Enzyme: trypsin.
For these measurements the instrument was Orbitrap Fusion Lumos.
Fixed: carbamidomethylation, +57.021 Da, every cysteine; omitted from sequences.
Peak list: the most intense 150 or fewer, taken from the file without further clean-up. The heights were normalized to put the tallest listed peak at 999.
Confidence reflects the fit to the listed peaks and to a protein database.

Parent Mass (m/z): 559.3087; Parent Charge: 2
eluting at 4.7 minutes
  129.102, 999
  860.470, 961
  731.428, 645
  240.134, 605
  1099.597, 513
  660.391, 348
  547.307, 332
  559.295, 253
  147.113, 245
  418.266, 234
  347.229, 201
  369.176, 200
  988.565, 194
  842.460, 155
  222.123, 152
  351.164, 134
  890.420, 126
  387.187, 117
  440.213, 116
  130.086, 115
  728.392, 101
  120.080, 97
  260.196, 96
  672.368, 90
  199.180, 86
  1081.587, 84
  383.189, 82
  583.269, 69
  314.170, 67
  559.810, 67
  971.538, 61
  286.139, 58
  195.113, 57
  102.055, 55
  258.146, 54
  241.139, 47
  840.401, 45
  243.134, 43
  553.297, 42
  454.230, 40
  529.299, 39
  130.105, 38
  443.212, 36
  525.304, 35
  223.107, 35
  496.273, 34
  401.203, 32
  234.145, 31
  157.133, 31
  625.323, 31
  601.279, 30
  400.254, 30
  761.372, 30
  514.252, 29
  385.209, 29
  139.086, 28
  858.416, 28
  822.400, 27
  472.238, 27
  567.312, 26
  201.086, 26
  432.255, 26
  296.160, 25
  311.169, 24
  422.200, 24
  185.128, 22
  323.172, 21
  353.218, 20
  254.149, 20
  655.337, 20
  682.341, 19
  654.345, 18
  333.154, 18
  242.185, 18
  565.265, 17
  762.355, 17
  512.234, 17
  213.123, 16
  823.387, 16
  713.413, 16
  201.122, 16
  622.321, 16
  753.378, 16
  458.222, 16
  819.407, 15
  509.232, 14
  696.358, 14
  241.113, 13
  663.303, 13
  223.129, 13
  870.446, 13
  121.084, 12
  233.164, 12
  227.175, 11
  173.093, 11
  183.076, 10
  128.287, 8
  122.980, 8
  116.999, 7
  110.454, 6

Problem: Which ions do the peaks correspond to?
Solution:
* 147.113 = y1 +K
* 260.196 = y2 +I
* 347.229 = y3 +S
* 418.266 = y4 +A
* 547.307 = y5 +E
* 660.391 = y6 +L
* 731.428 = y7 +A
* 860.470 = y8 +E
* 988.565 = y9 +K
* 258.146 = b2 +EK
* 387.187 = b3 +E
* 458.222 = b4 +A
* 858.416 = b8
* 129.102 = y1-H2O
* 130.086 = y1-NH3
* 242.185 = y2-H2O
* 400.254 = y4-H2O
* 529.299 = y5-H2O
* 713.413 = y7-H2O
* 842.460 = y8-H2O
* 971.538 = y9-NH3
* 240.134 = b2-H2O
* 369.176 = b3-H2O
* 440.213 = b4-H2O
* 553.297 = b5-H2O
* 682.341 = b6-H2O
* 753.378 = b7-H2O
* 840.401 = b8-H2O
* 102.055 = a1
* 157.133 = int(AL-CO)
* 173.093 = int(EA-CO)
* 183.076 = int(EA-H2O)
* 185.128 = int(AL)
* 201.086 = int(EA)
* 201.122 = int(SI)
* 243.134 = int(LE)
* 296.160 = int(EAL-H2O)
* 314.170 = int(EAL)
* 385.209 = int(ALEA)
* 401.203 = int(LEAS)
* 443.212 = int(EALE)
* 130.105 = y1-H2O isotope
* 241.139 = b2-H2O isotope

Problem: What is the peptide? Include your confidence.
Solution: EKEALEASIK
Probability correct: 99%

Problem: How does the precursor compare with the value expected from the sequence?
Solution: Error in ppm: +0.2 (calculated m/z 559.3086).

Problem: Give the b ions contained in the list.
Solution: b2, b3, b4 and b8.

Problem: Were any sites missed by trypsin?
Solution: Total missed: 1 (after K2).